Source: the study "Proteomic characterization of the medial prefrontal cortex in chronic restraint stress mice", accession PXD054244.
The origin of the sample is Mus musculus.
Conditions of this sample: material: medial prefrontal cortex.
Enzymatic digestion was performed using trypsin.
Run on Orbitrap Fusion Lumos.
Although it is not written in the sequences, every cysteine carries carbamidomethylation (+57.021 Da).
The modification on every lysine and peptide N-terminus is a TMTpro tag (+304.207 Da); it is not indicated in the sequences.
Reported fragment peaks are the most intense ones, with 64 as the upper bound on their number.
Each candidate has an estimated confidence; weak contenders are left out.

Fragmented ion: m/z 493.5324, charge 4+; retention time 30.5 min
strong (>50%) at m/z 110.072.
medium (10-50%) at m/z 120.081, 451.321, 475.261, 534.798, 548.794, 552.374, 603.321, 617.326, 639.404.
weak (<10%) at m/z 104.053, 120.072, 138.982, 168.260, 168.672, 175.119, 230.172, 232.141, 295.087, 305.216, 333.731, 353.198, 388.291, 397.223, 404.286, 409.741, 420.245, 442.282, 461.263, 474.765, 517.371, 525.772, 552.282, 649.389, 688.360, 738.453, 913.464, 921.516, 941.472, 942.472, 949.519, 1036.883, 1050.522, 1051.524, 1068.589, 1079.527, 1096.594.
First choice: DREIMFHVSTK [99%]
Mods: only the fixed ones
Chemical formula: C75[13C]14H145N19[15N]4O24S
Calculated monoisotopic mass: 1970.0905 Da
Source protein: Rap1 GTPase-activating protein 2 (Rap1gap2, Q5SVL6)
Location: 309-319
Organism: Mus musculus
Neutral mass: 1970.100 Da
Peak annotations:
110.07	imm(H)
548.79	b6++
475.26	b5++
639.40	y3+
451.32	y1+
617.33	b7++
120.08	imm(F)
552.37	y2+
1068.59	a6+
1096.59	b6+
949.52	b5+
409.74	b4++
305.22	whole tag
353.20	b3++
104.05	imm(M)
420.25	b1+
688.36	b3-NH3+
921.52	a5+